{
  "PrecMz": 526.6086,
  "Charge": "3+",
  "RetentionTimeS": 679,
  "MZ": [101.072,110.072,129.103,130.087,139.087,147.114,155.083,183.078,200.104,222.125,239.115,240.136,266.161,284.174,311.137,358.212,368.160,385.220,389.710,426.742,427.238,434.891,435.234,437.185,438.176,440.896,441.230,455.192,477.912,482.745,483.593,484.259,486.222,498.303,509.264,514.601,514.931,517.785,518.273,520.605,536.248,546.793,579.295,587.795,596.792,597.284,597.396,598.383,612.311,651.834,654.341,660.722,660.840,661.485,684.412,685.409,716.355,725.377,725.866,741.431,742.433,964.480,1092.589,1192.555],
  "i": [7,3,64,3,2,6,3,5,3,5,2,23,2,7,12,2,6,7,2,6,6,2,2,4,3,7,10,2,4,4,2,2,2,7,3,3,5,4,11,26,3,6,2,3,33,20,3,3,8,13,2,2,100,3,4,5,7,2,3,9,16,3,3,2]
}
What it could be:
1. EKPMKGEVIAVGPGK with a calcium ion in place of two protons (+37.947 Da) (unlocalised) 0.40
2. none of these 0.60
Precursor neutral mass: 1576.804 Da
Ion assignments:
147.114	y(1)+ +K
358.212	y(4)+ +GPG
964.480	y(10)+
482.745	y(10)++
1092.589	y(11)+ +K
546.793	y(11)++
612.311	y(12)++ +M
660.840	y(13)++ +P
440.896	y(13)+++
483.593	y(14)+++ +K
716.355	b(14)++
129.103	y(1)-H2O+
130.087	y(1)-NH3+
651.834	y(13)-H2O++
240.136	b(2)-H2O+
520.605	precursor-H2O+++
441.230	y(13)+++ isotope

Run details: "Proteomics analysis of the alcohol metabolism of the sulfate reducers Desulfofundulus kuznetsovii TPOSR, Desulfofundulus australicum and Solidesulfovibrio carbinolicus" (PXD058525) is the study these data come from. Experimental condition: material: cells; genotype: wild type; treatment: electron donor: ethanol; dose: 20 mM; medium: sulfate basal medium with cobalt and vitamin B12; time: mid-exponential phase. Cleaved with trypsin. How were the spectra acquired? On Orbitrap Exploris 480, using HCD.